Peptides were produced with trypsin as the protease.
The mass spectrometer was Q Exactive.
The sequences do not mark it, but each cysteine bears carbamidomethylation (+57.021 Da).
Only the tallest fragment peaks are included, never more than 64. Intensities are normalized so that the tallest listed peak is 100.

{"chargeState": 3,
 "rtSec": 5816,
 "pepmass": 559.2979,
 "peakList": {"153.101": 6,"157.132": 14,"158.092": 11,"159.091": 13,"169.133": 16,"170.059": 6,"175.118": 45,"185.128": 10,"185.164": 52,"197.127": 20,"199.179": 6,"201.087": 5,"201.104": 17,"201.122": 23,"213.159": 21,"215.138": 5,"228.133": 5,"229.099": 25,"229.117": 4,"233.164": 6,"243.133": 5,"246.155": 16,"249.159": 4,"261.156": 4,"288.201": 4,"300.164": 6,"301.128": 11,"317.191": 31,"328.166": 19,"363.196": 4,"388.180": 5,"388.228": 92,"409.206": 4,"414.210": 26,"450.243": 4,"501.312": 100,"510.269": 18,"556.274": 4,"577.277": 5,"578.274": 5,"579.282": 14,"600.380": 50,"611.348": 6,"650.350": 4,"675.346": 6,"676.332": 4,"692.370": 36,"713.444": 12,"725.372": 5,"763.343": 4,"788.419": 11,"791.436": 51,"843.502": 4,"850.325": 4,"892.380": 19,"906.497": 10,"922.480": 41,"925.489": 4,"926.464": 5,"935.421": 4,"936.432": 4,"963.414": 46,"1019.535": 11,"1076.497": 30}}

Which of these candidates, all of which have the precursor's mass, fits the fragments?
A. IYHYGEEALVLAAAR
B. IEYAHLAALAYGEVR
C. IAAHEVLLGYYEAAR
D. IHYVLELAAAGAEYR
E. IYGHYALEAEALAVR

IYHYGEEALVLAAAR, choice A.

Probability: 99%
Ion assignments:
- internal AL-CO, 157.132
- y1-NH3, 158.092
- y1, 175.118
- internal AL, 185.128
- internal LV-CO, 185.164
- internal EA, 201.087
- internal LV, 213.159
- y2, 246.155
- a2, 249.159
- y3-NH3, 300.164
- internal YH, 301.128
- y3, 317.191
- y4, 388.228
- b3, 414.210
- y5, 501.312
- b4, 577.277
- b10-H2O^2+, 579.282
- y6, 600.380
- b6, 763.343
- b7, 892.380
- a8, 935.421
- a8 M+1, 936.432
- b8, 963.414
- b9, 1076.497